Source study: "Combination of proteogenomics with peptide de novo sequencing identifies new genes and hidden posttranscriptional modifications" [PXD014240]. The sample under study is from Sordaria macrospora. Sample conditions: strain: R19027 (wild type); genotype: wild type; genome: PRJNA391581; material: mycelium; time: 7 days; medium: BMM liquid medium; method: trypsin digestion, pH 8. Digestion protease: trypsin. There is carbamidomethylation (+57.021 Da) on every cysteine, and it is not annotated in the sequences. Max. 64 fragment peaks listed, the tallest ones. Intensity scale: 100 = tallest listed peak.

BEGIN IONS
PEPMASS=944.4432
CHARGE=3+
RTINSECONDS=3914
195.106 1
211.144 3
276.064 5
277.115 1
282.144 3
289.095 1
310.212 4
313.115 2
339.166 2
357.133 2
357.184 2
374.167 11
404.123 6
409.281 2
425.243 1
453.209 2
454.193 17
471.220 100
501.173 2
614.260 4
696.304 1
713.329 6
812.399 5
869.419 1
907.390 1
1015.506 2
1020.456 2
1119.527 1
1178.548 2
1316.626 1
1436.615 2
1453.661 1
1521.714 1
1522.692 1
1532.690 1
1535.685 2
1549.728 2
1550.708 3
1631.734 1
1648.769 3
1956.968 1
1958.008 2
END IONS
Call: DCQPLVVGGQEYKEDLGTNSGLPPSGN
How sure: 0.90
Chemical formula: C119H187N33O45S
Intensity explained: 83%
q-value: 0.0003
From protein: Cupin type-2 domain-containing protein (SMACR_03348, A0A8S8ZK08)
Location: 166-192
Termini: one end was not made by the enzyme
Residues the ladder does not order: D1-C2, G9-E11, Y12-L22, S25-N27
Assignments: 211.144: internal-PL | 276.064: b2 | 277.115: y3 | 282.144: internal-PPS | 289.095: internal-CQ | 310.212: internal-PLV | 339.166: internal-PPSG | 374.167: y4 | 404.123: b3 | 409.281: internal-PLVV | 453.209: y5-18 | 454.193: y5-17 | 471.220: y5 | 501.173: b4 | 614.260: b5 | 696.304: b6-17 | 713.329: b6 | 812.399: b7 | 869.419: b8 | 1648.769: y16